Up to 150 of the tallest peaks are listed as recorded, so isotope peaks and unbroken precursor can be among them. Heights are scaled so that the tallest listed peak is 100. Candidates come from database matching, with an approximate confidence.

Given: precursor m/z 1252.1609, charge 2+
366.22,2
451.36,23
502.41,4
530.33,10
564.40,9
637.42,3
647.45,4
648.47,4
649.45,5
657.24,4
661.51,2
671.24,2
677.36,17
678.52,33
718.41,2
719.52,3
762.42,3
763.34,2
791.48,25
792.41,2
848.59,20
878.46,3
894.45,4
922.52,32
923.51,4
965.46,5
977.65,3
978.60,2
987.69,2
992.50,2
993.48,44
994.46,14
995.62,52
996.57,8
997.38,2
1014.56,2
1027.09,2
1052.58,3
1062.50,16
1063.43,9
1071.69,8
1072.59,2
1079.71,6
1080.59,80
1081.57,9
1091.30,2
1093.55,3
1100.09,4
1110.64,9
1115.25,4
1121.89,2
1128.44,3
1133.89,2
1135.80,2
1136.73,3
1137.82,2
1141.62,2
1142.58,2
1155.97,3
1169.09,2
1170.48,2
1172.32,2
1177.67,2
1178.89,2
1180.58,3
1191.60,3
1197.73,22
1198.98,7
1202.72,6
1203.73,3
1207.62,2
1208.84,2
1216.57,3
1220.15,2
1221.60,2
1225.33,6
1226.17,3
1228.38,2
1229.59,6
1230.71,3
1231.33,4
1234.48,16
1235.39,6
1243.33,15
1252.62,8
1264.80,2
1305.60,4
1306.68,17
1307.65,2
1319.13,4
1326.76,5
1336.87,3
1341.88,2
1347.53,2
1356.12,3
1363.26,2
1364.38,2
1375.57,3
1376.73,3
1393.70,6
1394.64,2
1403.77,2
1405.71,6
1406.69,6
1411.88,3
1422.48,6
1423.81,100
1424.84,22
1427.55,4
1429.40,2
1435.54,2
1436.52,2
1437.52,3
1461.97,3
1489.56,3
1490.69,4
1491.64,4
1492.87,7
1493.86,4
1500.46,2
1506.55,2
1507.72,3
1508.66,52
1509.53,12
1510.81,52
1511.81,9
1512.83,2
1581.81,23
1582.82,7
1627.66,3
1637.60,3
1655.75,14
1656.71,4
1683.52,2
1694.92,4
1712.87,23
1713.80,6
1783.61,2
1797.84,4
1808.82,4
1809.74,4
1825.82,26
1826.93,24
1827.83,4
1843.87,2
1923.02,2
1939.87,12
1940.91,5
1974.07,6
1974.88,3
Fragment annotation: y1 +K(tmtpro) 451.36; y2 +L 564.40; y3 +N 678.52; y5 +GI 848.59; y6 +F 995.62; y7 +D 1110.64; y8 +S 1197.73; y9 +E 1326.76; y10 +P 1423.81; y11 +S 1510.81; y12 +A 1581.81; y13 +M 1712.87; y14 +N 1826.93; y15 +F 1974.07; b3 +(tmtpro)-GPA 530.33; b4 +F 677.36; b6 +NM 922.52; b7 +A 993.48; b8 +S 1080.59; b9 +P 1177.67; b10 +E 1306.68; b11 +S 1393.70; b12 +D 1508.66; b13 +F 1655.75; b15 +GI 1825.82; b16 +N 1939.87; y6-H2O 977.65; y10-H2O 1405.71; y11-H2O 1492.87; b8-H2O 1062.50; b11-H2O 1375.57; b12-H2O 1490.69; b15-NH3 1808.82; a3 502.41; a4 649.45; a6 894.45; a7 965.46; a8 1052.58; a15 1797.84; b5 or y4 791.48; precursor-H2O²⁺ 1243.33; b6 iso1 923.51; b7 iso1 994.46; y6 iso1 996.57; b8 iso1 1081.57; b10 iso1 1307.65; b11 iso1 1394.64; y10 iso1 1424.84; b12 iso1 1509.53; y11 iso1 1511.81; y12 iso1 1582.82; b13 iso1 1656.71; y13 iso1 1713.80; b15-NH3 iso1 1809.74; y14 iso1 1827.83; b16 iso1 1940.91; y15 iso1 1974.88
Candidate sequences:
1) (tmtpro)-GPAFNMASPESDFGINLK(tmtpro)	99%
Mass error: -0.1 ppm
Intensity explained: 76%
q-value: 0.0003
Protein match: Neuroblast differentiation-associated protein AHNAK (AHNAK, Q09666)
Protein positions: 5545-5562
Species: Homo sapiens
Measured neutral mass: 2502.307 Da

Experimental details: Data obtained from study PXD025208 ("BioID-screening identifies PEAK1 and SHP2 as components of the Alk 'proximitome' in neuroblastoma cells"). The sample originates from Homo sapiens. Sample conditions: strain: neuroblastoma cell line expressing inducible ALK-BirA*; material: cells; extract: streptavidin pull-down of biotinylated proteins. Enzyme used for proteolysis: trypsin. Fragment spectra were generated by CID and measured on Orbitrap Fusion Lumos. Low-resolution MS/MS; allow 0.5 m/z on fragment masses.